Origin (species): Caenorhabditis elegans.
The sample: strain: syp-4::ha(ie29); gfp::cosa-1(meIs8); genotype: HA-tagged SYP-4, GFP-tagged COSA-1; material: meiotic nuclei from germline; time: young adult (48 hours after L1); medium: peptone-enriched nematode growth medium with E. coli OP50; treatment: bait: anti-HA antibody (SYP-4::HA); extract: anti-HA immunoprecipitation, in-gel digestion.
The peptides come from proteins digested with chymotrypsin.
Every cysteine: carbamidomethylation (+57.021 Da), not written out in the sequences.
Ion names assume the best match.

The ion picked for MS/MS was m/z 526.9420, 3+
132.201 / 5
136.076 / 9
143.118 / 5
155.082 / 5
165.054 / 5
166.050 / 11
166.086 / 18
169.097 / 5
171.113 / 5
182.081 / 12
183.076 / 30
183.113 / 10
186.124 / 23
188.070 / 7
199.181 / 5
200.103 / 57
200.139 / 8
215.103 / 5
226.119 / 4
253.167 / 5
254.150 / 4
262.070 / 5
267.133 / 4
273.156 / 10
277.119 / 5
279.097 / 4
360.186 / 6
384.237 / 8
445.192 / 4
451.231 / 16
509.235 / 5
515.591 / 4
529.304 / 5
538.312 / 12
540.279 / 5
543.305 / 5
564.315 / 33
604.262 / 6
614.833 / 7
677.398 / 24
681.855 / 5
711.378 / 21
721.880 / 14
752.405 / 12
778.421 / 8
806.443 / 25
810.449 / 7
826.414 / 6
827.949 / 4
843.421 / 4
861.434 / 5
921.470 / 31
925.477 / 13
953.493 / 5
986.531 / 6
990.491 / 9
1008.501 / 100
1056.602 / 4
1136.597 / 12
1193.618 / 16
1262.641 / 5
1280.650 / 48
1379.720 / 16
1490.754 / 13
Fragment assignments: 166.086: y1 +F, 451.231: y3 +RE, 226.119: y3++, 564.315: y4 +L, 677.398: y5 +I, 806.443: y6 +E, 921.470: y7 +D, 1008.501: y8 +S, 1136.597: y9 +K, 1193.618: y10 +G, 1280.650: y11 +S, 1379.720: y12 +V, 200.103: b2 +AQ, 277.119: y2-H2O, 990.491: y8-H2O, 1262.641: y11-H2O, 681.855: y12-NH3++, 1490.754: y13-NH3, 183.076: b2-NH3, 186.124: internal-GK, 273.156: internal-SGK, 360.186: internal-SGKS, 445.192: internal-SDEI
Peptide: AQVSGKSDEILREF, 0.99
PTMs: none
Formula: C68H111N19O24
Error: -0.5 ppm
Intensity explained: 64%
Backbone bonds with an ion: 11 of 13
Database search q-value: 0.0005
Measured neutral mass: 1577.804 Da
Peptide ends: one end was not made by the enzyme
Order not shown by the fragments: A1-Q2, R12-E13